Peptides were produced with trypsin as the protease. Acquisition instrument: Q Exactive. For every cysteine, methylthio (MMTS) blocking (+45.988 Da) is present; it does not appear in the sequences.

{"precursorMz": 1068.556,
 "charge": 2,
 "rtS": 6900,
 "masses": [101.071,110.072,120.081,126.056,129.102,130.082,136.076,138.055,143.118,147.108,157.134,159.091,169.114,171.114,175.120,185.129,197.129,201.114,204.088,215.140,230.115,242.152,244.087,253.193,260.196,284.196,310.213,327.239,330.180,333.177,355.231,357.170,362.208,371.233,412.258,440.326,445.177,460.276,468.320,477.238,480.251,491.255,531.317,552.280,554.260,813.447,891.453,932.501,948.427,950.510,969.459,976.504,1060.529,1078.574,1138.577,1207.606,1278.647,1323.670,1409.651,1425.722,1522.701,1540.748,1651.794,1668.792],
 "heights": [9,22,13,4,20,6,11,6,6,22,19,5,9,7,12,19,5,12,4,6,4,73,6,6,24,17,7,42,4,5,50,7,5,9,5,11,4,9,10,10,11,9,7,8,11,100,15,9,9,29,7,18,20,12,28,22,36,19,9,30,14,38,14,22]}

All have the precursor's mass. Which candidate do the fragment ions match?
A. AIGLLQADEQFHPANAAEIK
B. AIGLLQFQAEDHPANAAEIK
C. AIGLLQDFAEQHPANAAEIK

C

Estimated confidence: 99%
Fragment assignments: imm Q 101.071, imm H 110.072, imm F 120.081, y1-H2O 129.102, internal IG-CO 143.118, a2 157.134, internal IG 171.114, b2 185.129, b3 242.152, y2 260.196, internal IGL 284.196, a4 327.239, b4 355.231, y3-H2O 371.233, internal GLLQ 412.258, a5 440.326, y4 460.276, b5 468.320, y5 531.317, internal PANAAE 554.260, y8 813.447, y16++ 891.453, y9-H2O 932.501, y9 950.510, y18++ 976.504, y10 1078.574, y11 1207.606, y12 1278.647, b12 1323.670, y13 1425.722, y14-H2O 1522.701, y14 1540.748, y15-NH3 1651.794, y15 1668.792